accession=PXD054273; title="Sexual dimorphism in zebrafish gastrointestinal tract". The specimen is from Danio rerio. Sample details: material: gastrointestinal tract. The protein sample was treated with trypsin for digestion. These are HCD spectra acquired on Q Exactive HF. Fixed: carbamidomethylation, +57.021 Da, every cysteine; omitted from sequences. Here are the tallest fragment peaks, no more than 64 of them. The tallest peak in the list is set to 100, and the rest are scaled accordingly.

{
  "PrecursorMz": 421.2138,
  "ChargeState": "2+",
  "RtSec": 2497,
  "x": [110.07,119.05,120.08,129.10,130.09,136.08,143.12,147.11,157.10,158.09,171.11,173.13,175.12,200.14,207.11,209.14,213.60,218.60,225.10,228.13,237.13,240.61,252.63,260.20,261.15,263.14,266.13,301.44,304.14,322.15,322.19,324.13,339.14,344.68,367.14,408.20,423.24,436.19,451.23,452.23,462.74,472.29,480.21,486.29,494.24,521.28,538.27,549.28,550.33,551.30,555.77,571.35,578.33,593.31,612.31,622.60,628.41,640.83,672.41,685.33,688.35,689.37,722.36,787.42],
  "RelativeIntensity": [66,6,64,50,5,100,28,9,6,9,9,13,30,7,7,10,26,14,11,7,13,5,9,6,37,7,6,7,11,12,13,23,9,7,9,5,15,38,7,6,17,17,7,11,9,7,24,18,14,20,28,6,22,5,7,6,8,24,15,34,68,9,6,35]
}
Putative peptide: GVFSEFR (prob. 0.98)
Calculated monoisotopic mass: 840.4130 Da
Precursor error: +0.1 ppm
Explained intensity: 21%
Bonds covered: 5 of 6
Protein match: Protein O-GlcNAcase (ogal, A0AC58GU75)
Species: Danio rerio
Order taken from the database: G1-V2
Peaks accounted for:
| m/z | ion |
|---|---|
| 120.08 | immonium F |
| 129.10 | a2+ |
| 157.10 | b2+ |
| 158.09 | y1-NH3+ |
| 175.12 | y1+ |
| 322.19 | y2+ |
| 451.23 | y3+ |
| 538.27 | y4+ |
| 685.33 | y5+ |
Looks chimeric with: LPSHNIYGLGEHVHQTFR (5+, m/z 421.82): y3+ 423.24, b5+ 549.28, y4+ 551.30, y5+ 688.35, y6+ 787.42